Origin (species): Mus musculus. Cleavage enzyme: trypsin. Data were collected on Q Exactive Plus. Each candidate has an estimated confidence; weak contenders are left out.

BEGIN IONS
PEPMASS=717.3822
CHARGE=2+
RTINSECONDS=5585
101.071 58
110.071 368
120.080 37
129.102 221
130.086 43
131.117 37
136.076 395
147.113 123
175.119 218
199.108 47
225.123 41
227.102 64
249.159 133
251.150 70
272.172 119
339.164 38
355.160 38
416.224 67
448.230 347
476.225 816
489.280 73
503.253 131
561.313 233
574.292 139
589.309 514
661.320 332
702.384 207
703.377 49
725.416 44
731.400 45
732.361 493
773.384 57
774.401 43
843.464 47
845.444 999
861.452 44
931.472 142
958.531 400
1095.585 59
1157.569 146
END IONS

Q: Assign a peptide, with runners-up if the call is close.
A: (pyro)-QVQHILASASPSGR - probable

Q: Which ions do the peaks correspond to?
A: 175.119 = y1 | 416.224 = y4 | 503.253 = y5 | 574.292 = y6 | 661.320 = y7 | 732.361 = y8 | 845.444 = y9 | 958.531 = y10 | 1095.585 = y11 | 339.164 = b3 | 476.225 = b4 | 589.309 = b5 | 702.384 = b6 | 448.230 = a4 | 561.313 = a5 | 251.150 = internal HI | 101.071 = Imm-Q | 110.071 = Imm-H

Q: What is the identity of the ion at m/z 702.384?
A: The ion b6 gives the peak at m/z 702.384; it corresponds to the first 6 residues (QVQHIL), charge 1+.

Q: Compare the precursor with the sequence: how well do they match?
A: Error in ppm: +5.3 (calculated m/z 717.3784).

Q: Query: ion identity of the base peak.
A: The m/z 845.444 peak is y9, meaning the last 9 residues (LASASPSGR), charge 1+.